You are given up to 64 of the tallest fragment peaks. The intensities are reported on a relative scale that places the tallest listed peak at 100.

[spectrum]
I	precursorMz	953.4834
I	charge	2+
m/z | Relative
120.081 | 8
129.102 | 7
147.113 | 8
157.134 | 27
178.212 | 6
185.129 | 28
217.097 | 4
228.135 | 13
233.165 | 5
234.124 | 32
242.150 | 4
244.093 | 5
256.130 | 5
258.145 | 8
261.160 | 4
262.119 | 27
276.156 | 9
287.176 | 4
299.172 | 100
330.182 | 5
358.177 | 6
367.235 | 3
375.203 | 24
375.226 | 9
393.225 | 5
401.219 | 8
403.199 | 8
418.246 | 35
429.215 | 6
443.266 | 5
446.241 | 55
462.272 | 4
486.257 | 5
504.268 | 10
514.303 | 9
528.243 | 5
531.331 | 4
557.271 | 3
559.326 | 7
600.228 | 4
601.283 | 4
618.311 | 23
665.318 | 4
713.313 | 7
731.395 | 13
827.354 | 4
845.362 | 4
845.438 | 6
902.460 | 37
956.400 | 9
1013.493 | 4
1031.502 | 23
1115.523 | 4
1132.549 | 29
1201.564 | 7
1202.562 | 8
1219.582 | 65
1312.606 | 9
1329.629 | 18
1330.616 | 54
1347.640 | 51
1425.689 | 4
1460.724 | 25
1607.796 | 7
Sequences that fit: unidentified
Precursor neutral mass: 1904.952 Da

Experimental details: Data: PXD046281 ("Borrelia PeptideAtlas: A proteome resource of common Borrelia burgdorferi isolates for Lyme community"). Sample source (organism): Borreliella burgdorferi. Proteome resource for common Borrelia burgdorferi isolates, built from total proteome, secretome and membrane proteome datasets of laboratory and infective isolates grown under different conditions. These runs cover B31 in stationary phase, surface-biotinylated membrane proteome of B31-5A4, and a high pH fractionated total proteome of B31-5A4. Experimental condition: run type: fraction series; strain: B31-5A4; extract: total proteome, high pH reversed-phase fractionation; fraction: fraction 11.